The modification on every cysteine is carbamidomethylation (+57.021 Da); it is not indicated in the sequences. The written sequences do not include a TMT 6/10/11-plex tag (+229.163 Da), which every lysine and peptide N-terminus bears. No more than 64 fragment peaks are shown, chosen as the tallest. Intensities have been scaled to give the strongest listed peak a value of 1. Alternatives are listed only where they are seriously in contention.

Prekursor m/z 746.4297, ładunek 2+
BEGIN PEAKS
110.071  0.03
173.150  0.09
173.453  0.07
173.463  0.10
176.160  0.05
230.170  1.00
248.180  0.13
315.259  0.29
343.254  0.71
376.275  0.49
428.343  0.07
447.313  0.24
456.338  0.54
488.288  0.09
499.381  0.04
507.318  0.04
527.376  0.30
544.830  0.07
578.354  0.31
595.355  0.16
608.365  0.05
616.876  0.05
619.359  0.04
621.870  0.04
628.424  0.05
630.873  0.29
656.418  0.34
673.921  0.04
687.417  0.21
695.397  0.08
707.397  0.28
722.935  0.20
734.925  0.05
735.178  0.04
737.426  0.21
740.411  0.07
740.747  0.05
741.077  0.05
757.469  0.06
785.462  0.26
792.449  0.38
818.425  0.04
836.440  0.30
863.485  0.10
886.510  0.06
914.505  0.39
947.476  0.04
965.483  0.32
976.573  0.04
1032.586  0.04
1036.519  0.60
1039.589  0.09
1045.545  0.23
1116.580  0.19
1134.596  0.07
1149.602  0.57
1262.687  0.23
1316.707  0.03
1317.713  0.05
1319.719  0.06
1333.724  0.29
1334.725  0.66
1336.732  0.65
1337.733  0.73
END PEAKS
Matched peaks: 376.275: y1 +K, 447.313: y2 +A, 578.354: y3 +M, 707.397: y4 +E, 836.440: y5 +E, 965.483: y6 +E, 1036.519: y7 +A, 1149.602: y8 +L, 343.254: b1 +L, 456.338: b2 +L, 527.376: b3 +A, 656.418: b4 +E, 785.462: b5 +E, 914.505: b6 +E, 1045.545: b7 +M, 1116.580: b8 +A, 818.425: y5-H2O, 947.476: y6-H2O, 315.259: a1, 428.343: a2, 499.381: a3, 628.424: a4, 757.469: a5, 886.510: a6, 737.426: p-H2O^2+, 230.170: cleaved tag
Rank 1: LLAEEEMAK
Probability: 0.99
Alternative assignments: nothing close
Modifications: only the fixed ones | Calculated mass: 1490.8420 Da | Precursor mass error: +1.9 ppm | Bond coverage: 8 of 8 | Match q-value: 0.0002 | Protein: Dynein regulatory complex subunit 2 (CCDC65, Q8IXS2) | Protein positions: 25-33 | Species: Homo sapiens | Measured neutral mass: 1490.845 Da
Probable second peptide in the scan: MQKEITALAPSTMK [z=3] - 507.318: y2, 608.365: y3, 695.397: y4, 792.449: y5, 863.485: y6, 976.573: y7

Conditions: The sample material stems from Homo sapiens. Recorded for this sample: material: sperm from semen; clinical group: normal. Digestion was done with trypsin. Data were collected with HCD fragmentation on Orbitrap Fusion.